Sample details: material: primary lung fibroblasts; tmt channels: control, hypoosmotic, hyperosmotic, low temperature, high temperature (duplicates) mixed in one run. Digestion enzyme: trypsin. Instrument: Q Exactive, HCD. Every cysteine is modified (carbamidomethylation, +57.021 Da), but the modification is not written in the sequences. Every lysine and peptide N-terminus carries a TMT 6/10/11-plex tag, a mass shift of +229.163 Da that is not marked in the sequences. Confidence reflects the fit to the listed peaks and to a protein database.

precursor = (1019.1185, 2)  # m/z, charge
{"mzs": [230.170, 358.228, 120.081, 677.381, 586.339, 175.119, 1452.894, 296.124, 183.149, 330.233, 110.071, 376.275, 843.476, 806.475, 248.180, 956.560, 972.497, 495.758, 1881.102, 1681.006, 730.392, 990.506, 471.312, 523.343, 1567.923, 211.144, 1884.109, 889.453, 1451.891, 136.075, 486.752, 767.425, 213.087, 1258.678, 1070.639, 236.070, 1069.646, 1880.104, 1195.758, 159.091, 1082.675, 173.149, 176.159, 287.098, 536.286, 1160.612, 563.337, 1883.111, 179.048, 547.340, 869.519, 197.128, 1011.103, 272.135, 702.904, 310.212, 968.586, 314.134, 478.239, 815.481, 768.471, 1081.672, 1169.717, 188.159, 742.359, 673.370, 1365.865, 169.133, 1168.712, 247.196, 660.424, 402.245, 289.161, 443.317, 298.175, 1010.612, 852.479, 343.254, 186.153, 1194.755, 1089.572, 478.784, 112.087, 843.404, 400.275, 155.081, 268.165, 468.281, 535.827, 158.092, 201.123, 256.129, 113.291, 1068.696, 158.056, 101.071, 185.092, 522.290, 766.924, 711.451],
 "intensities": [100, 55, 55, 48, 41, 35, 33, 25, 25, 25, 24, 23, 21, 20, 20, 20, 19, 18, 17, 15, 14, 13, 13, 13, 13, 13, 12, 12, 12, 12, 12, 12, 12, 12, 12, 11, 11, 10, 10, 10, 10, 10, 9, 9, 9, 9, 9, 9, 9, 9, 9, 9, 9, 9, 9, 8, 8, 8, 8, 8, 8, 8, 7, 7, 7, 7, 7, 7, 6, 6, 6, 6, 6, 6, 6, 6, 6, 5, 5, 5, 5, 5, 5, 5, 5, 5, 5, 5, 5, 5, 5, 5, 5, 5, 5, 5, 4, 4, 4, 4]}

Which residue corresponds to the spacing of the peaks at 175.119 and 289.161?
The peaks are 114.042 apart, matching asparagine (N) with residue mass 114.043.

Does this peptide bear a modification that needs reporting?
No reportable modification.

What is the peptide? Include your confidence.
QLDSGLLLVTGPLVINR
Assignment confidence: 99%
Competing matches: none

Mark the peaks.
m/z 230.17: cleaved tag
m/z 358.23: b1
m/z 586.34: b3
m/z 175.12: y1
m/z 330.23: a1
m/z 843.48: b6
m/z 956.56: b7
m/z 730.39: b5
m/z 471.31: b2
m/z 1451.89: y14
m/z 1069.65: b8
m/z 1082.68: y10 13C
m/z 869.52: y8
m/z 272.14: y2-NH3
m/z 310.21: internal-PLV
m/z 968.59: y9
m/z 815.48: a6
m/z 768.47: y7
m/z 1081.67: y10
m/z 1169.72: b9 13C
m/z 673.37: b4
m/z 1168.71: b9
m/z 402.25: y3
m/z 289.16: y2
m/z 443.32: a2
m/z 1010.61: parent-NH3(2+)
m/z 1194.76: y11
m/z 112.09: Imm-R-NH3
m/z 268.17: internal-GPL
m/z 158.09: y1-NH3
m/z 256.13: internal-TGP
m/z 101.07: Imm-Q
m/z 711.45: y6

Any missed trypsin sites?
None.